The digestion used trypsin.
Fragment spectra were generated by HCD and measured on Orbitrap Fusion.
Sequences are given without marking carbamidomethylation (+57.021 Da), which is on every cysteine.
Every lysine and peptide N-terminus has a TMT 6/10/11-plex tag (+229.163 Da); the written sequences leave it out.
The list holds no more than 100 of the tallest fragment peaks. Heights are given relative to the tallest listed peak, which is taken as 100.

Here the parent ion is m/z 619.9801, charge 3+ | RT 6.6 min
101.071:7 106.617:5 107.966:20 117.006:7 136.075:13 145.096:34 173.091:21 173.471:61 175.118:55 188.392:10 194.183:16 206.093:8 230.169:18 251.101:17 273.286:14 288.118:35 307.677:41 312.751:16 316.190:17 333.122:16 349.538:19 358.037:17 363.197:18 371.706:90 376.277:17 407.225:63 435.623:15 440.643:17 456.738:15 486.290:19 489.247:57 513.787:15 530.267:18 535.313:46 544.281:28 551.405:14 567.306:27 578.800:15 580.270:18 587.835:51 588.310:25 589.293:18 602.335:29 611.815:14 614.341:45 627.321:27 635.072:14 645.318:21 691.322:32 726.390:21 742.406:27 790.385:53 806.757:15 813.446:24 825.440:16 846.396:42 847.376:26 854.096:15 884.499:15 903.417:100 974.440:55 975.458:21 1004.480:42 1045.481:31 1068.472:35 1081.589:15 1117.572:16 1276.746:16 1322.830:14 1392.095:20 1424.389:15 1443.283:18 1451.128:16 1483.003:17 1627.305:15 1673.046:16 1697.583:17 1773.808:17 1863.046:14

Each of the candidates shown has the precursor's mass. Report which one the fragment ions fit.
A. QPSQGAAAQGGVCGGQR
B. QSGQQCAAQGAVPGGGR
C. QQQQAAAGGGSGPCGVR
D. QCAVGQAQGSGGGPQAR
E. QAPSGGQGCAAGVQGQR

Option C, QQQQAAAGGGSGPCGVR.

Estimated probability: 99%
Interpreted peaks:
175.118: y1
645.318: y6
846.396: y9
903.417: y10
974.440: y11
1045.481: y12
486.290: b2
614.341: b3
742.406: b4
813.446: b5
101.071: immonium Q
230.169: whole tag